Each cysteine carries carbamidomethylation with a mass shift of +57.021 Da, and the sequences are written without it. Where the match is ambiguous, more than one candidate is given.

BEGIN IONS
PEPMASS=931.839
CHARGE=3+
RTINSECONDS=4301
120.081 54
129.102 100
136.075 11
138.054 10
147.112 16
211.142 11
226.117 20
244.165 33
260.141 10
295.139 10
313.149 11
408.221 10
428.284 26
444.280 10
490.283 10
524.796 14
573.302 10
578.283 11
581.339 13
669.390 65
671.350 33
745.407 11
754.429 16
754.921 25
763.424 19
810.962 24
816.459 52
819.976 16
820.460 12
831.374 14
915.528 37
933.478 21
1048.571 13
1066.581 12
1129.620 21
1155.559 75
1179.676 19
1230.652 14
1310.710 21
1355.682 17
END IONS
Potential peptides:
* NRPQVSLLASIMKSLPQVCPGPAMAK 90%
Formula: C121H209N35O34S3
Calculated mass: 2792.4863 Da
Organism: Homo sapiens
Residues the ladder does not order: N1-A9, P16-V18, P20-A25
Annotated peaks: 129.102 y1-H2O, 147.112 y1, 226.117 internal GPA, 490.283 b9++, 524.796 b10-H2O++, 578.283 y11++, 581.339 b11-H2O++, 671.350 y7, 754.429 b14-H2O++, 754.921 b14-NH3++, 763.424 b14++, 810.962 b15-H2O++, 819.976 b15++, 831.374 y8, 1048.571 b10-H2O, 1066.581 b10, 1155.559 y11, 1179.676 b11, 1310.710 b12, 1355.682 y13
Probably mixed in: SVKLPLEDGSFFNETDVVFPQSLPK/3 at m/z 931.81, with 244.165 y2, 428.284 b4, 444.280 y4, 669.390 y6, 816.459 y7, 915.528 y8, 1129.620 y10

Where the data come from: The sample was prepared from Homo sapiens. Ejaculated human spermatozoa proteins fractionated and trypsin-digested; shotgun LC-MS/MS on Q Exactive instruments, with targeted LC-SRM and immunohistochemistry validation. The sample: material: ejaculated spermatozoa. Protease used: trypsin. Fragmentation technique: HCD.